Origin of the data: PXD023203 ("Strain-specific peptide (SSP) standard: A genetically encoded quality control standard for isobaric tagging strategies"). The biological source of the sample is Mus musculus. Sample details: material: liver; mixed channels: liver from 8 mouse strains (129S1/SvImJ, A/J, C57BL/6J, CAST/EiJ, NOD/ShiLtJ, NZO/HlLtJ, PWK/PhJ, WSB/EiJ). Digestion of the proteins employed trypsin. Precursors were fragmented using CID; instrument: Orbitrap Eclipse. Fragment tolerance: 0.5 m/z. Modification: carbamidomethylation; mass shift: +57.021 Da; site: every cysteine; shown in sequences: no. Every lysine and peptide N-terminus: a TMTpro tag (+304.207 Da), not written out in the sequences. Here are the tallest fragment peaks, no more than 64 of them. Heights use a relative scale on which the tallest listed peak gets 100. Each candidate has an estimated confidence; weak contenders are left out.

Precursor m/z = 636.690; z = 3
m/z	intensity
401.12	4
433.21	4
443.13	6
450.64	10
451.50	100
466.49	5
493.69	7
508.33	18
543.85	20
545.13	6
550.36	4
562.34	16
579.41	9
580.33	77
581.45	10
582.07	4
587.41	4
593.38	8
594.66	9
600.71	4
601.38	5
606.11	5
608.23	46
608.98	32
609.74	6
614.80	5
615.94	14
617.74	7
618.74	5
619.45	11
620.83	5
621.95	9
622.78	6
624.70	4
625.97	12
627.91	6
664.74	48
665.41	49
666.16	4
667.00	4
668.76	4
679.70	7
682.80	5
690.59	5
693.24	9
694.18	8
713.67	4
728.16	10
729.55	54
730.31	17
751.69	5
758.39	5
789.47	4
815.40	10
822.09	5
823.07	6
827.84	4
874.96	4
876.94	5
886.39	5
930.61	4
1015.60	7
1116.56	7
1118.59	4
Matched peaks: 451.50: y1 | 508.33: b7^2 | 543.85: b8^2 | 562.34: b2 or y2-H2O | 580.33: y2 | 581.45: y2 13C | 608.23: b9^2 | 664.74: b10^2 | 693.24: y3 | 729.55: b11^2 | 815.40: b5 | 886.39: b6 | 1015.60: b7
Top candidate: QEPGVAEAELEK
Confidence: 0.99
Could also be: none found
Modifications: only the fixed ones; Calculated mass: 1907.0497 Da; Bonds covered: 7 of 11; Observed mass: 1907.048 Da; Stretches of unproven order: Q1-V5